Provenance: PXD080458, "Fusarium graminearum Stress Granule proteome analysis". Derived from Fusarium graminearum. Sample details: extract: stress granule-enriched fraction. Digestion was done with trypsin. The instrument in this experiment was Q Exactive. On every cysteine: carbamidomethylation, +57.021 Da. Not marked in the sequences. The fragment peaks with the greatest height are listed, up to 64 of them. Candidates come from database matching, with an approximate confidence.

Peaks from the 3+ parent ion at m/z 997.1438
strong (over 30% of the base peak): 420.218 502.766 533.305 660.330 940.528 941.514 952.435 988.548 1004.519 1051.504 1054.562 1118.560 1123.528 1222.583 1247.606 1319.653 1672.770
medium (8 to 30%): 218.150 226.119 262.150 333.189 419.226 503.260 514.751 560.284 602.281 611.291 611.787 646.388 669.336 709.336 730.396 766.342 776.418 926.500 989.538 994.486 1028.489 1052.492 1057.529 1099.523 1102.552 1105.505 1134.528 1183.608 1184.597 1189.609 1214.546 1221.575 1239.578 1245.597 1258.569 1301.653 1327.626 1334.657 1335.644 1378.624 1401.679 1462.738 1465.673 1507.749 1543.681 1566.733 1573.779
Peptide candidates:
1. GTLEGHNGWVTSLATSMENPNM[Oxidation]LLSASR | near certain
Monoisotopic mass: 2988.4070 Da; Precursor error: +0.9 ppm; Backbone bonds with an ion: 16 of 27; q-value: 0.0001; Protein match: Uncharacterized protein (FUG_LOCUS179154, A0A2H3H159); Residues: 9-36; Precursor neutral mass: 2988.410 Da
Peak annotations: 262.150: y2; 333.189: y3; 420.218: y4; 533.305: y5; 646.388: y6; 1004.519: y9; 502.766: y9^2+; 1118.560: y10; 1247.606: y11; 1378.624: y12; 1465.673: y13; 1566.733: y14; 709.336: b7; 766.342: b8; 952.435: b9; 1051.504: b10; 1239.578: b12; 940.528: y9-64; 1054.562: y10-64; 1183.608: y11-64; 1401.679: y13-64; 1134.528: b11-18; 1221.575: b12-18; 611.291: b12-18^2+; 611.787: b12-17^2+; 1334.657: b13-18; 1335.644: b13-17